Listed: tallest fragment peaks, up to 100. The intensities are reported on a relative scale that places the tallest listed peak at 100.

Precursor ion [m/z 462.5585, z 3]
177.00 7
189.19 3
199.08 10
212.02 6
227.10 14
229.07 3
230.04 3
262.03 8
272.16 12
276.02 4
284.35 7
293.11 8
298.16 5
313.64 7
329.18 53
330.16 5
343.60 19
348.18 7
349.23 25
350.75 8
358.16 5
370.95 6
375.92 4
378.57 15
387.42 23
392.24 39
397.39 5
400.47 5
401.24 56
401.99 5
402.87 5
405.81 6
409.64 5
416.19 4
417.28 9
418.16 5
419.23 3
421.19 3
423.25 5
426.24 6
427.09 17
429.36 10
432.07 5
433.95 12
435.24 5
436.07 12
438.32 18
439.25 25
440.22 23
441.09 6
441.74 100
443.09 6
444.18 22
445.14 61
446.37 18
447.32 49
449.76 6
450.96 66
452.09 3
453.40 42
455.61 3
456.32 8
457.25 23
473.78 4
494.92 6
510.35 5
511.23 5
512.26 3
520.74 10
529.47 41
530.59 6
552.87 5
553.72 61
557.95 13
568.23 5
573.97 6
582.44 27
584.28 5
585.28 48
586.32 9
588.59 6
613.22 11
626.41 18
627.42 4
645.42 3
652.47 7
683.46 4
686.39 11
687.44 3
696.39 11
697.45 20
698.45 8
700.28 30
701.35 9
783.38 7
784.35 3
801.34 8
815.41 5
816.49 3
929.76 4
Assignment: [Carbamidomethyl]-FGYQFTQQGPR
Assignment confidence: tentative, 60%
Observed mass: 1384.654 Da
Fragment matches: 272.16 y2, 329.18 y3, 457.25 y4, 585.28 y5, 293.11 y5(2+), 686.39 y6, 343.60 y6(2+), 417.28 y7(2+), 262.03 b2, 700.28 b5, 801.34 b6, 401.24 b6(2+), 529.47 b8(2+), 557.95 b9(2+), 439.25 y4-H2O, 582.44 y10-H2O(2+), 783.38 b6-H2O, 392.24 b6-H2O(2+), 456.32 b7-H2O(2+), 586.32 y5 iso1, 687.44 y6 iso1, 701.35 b5 iso1

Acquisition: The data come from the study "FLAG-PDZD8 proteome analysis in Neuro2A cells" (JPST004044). The sample analysed here came from Mus musculus. Sample details: strain: Neuro2A; material: cells; extract: FLAG immunoprecipitate. The protease here was trypsin. Measured on LTQ Orbitrap. Fragment m/z values are accurate only to about 0.5.